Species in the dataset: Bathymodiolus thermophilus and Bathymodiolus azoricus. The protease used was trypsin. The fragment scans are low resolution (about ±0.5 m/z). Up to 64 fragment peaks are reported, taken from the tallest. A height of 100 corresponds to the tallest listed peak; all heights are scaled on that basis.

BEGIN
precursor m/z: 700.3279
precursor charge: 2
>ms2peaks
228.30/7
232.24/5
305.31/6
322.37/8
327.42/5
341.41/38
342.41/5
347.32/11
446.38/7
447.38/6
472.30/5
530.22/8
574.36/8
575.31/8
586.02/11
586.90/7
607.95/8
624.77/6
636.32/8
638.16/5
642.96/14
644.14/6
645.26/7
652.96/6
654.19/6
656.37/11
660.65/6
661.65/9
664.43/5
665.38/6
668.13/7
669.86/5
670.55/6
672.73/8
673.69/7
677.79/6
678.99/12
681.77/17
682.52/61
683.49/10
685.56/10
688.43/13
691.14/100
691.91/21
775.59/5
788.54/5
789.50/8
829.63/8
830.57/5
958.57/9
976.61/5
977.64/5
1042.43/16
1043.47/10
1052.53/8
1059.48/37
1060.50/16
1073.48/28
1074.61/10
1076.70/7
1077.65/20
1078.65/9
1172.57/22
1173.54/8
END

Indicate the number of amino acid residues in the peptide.
12 residues long.

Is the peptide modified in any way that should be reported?
No, none to report.

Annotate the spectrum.
- 341.41: y3 +PPK
- 472.30: y4 +M
- 829.63: y7 +NDQ
- 958.57: y8 +E
- 1073.48: y9 +D
- 1172.57: y10 +V
- 228.30: b2 +IN
- 327.42: b3 +V
- 685.56: b6 +DEN
- 1059.48: b9 +DQM
- 1042.43: b9-17
- 691.14: precursor-18^2
- 830.57: y7 13C
- 1043.47: b9-17 13C
- 1060.50: b9 13C
- 1074.61: y9 13C
- 1173.54: y10 13C

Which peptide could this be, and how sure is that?
INVDENDQMPPK
Assignment confidence: 99%
Next best: -

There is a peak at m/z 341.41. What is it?
Ion y3 is the peak at m/z 341.41: the last 3 residues (PPK), charge 1+.

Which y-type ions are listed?
y3, y4, y7, y8, y9 and y10.

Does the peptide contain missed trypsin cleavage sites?
Zero.

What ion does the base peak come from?
mz=691.14; ion=precursor-18^2; description=the whole peptide after loss of water